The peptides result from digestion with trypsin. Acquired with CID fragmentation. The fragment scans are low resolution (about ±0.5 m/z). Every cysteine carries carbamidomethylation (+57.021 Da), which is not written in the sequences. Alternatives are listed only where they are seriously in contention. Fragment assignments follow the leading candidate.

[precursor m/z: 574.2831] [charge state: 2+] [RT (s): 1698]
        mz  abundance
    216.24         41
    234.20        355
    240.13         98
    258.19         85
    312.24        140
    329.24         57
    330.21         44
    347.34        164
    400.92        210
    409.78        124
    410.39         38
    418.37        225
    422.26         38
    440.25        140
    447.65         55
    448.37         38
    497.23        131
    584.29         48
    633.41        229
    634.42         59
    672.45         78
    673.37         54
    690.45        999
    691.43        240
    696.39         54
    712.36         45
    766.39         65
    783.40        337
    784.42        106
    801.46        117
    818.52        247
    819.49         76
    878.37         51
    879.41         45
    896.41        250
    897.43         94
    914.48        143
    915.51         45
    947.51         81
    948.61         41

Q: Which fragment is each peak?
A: 234.20 -> y2+ | 347.34 -> y3+ | 418.37 -> y4+ | 633.41 -> y6+ | 690.45 -> y7+ | 818.52 -> y8+ | 409.78 -> y8++ | 947.51 -> y9+ | 801.46 -> b8+ | 914.48 -> b9+ | 216.24 -> y2-H2O+ | 329.24 -> y3-H2O+ | 672.45 -> y7-H2O+ | 400.92 -> y8-H2O++ | 312.24 -> b3-H2O+ | 440.25 -> b4-H2O+ | 497.23 -> b5-H2O+ | 584.29 -> b6-H2O+ | 712.36 -> b7-H2O+ | 783.40 -> b8-H2O+ | 896.41 -> b9-H2O+ | 634.42 -> y6+ isotope | 691.43 -> y7+ isotope | 819.49 -> y8+ isotope | 915.51 -> b9+ isotope | 948.61 -> y9+ isotope

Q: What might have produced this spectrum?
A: EAEQGSQAISK
Conf.: almost certain